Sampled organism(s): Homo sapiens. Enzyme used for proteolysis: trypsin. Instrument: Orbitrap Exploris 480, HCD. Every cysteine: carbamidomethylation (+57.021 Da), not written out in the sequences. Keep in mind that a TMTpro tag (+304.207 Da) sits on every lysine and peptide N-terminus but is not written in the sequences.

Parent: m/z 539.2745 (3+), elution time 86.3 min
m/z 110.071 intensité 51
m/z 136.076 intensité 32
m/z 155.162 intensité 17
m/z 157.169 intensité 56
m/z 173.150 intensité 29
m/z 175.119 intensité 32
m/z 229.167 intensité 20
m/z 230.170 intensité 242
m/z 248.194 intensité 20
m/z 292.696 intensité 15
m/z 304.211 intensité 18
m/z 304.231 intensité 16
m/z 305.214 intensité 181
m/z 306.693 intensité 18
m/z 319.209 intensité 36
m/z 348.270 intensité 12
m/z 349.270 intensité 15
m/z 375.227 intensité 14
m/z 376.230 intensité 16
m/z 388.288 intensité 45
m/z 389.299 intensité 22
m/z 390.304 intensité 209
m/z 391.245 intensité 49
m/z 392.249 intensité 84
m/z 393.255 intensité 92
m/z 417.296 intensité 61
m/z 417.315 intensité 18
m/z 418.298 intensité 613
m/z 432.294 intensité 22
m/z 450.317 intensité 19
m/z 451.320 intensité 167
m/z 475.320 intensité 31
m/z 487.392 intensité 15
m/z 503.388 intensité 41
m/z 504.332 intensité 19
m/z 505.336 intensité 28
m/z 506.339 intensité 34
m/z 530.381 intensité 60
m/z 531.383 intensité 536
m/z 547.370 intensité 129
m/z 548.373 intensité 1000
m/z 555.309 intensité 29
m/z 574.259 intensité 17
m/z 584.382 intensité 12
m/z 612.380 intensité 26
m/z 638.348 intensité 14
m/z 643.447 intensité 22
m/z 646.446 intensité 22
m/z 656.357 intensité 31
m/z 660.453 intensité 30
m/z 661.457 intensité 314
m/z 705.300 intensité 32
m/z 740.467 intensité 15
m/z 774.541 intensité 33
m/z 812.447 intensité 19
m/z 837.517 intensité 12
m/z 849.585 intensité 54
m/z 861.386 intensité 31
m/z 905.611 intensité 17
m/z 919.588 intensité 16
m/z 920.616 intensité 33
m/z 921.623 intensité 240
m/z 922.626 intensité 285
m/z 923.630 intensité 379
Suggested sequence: SYTVGVMMMHR - 90%
Error: +0.7 ppm | Intensity explained: 9% | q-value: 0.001 | Source protein: Serpin H1 (SERPINH1, P50454) | Position in protein: 229-239 | Measured neutral mass: 1614.802 Da | Order not fixed by the main ion series: M8-H10
Peaks accounted for:
305.214 → cleaved tag
392.249 → b1+
110.071 → immonium H
175.119 → y1+
136.076 → immonium Y
705.300 → y5+
861.386 → y7+
656.357 → b3+
555.309 → b2+
812.447 → b5+
574.259 → y4+
638.348 → b3-H2O+